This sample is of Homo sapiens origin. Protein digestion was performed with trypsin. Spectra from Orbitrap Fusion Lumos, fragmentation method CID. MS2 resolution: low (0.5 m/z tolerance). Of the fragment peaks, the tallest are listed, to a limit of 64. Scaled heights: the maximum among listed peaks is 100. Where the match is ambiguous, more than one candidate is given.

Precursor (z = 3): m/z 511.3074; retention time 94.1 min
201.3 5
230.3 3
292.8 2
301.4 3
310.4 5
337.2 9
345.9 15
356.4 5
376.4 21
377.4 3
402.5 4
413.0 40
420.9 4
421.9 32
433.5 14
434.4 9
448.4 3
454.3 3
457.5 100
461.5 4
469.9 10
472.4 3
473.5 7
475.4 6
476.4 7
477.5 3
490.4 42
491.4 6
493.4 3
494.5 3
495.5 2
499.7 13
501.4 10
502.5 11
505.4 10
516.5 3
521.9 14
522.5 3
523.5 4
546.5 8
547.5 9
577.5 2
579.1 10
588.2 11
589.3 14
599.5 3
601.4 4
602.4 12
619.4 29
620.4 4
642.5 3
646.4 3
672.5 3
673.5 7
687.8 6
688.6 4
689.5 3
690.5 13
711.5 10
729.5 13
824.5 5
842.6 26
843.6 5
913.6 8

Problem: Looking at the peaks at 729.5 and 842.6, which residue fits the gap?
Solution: The gap comes to 113.1. The residue that fits is leucine or isoleucine (L/I), residue mass 113.1.

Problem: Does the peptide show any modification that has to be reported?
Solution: Yes, this peptide has a TMT 6/10/11-plex tag on the N-terminus and a TMT 6/10/11-plex tag on K10.

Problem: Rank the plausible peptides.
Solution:
#1 [TMT6plex]-VLEASIAENK[TMT6plex] (99%)

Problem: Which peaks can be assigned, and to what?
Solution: 457.5: b7(2+), 490.4: y2, 413.0: b6-H2O(2+), 421.9: b6(2+), 619.4: y3, 842.6: b6, 376.4: y1, 345.9: y4(2+), 521.9: b8(2+), 729.5: b5, 690.5: y4, 602.4: y9(2+) or y3-NH3, 505.4: p-H2O(3+), 711.5: b5-H2O, 579.1: b9(2+), 913.6: b7, 673.5: y4-NH3, 491.4: y2+i, 824.5: b6-H2O, 843.6: b6+i, 620.4: y3+i, 601.4: y3-H2O, 402.5: y5(2+), 672.5: y4-H2O, 642.5: b4, 377.4: y1+i

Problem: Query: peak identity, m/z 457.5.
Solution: The peak at m/z 457.5 is the ion b7(2+), which here means the first 7 residues (VLEASIA), charge 2+.

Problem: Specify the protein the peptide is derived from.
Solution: Ubiquitin carboxyl-terminal hydrolase 25 (USP25, Q9UHP3), residues 132 to 141.